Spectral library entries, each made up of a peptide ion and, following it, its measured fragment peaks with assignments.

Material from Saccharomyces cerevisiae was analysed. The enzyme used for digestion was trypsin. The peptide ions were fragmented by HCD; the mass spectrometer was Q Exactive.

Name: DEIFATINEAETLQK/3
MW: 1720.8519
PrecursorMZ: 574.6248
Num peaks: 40
120.081 8 imm. F
123.117 11
130.065 4
130.086 3 y1-NH3
133.085 5
147.113 4 y1
159.065 9
159.077 2
159.092 8
175.118 2
176.092 5
187.144 5
199.180 4
215.139 2
216.123 100
217.082 7 a2
242.139 4
245.077 12 b2
261.159 3
298.200 4
358.160 5 b3
360.123 2
360.165 32
425.695 3
434.205 2
468.237 9
482.230 3
489.303 4 y4
503.754 3
560.292 3
583.835 3
618.345 4 y5
659.304 2 b6-H2O
689.387 7 y6
712.383 5
818.418 3 y7
848.418 3
915.441 2 y8-NH3
932.465 5 y8
1034.491 3
Estimated confidence: firm, 99%

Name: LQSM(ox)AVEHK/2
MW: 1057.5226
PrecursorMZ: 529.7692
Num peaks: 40
84.045 11 imm. E-H2O
84.082 34 imm. K-NH3
86.097 100 imm. L/I
90.821 8
96.880 13
110.072 64 imm. H
112.087 10
129.103 36 y1-H2O
129.111 9
130.087 8 y1-NH3
131.118 50
136.076 12
138.066 11
147.113 24 y1
175.119 16
179.351 7
225.123 27 b2-NH3
239.114 7 internal EH-CO
242.150 39 b2
244.166 45
266.160 12 y2-H2O
267.109 24 internal EH
284.171 39 y2
329.181 9 b3
401.204 10
413.212 9 y3
432.718 10
440.498 8
464.716 22 y8-NH3++
478.184 12
497.762 9
512.256 14
520.760 10 precursor-H2O++
583.319 16 y5
639.288 8
679.279 12
753.391 38 y7-CH4SO
792.367 17
817.386 53 y7
921.401 13
Estimated confidence: firm, 99%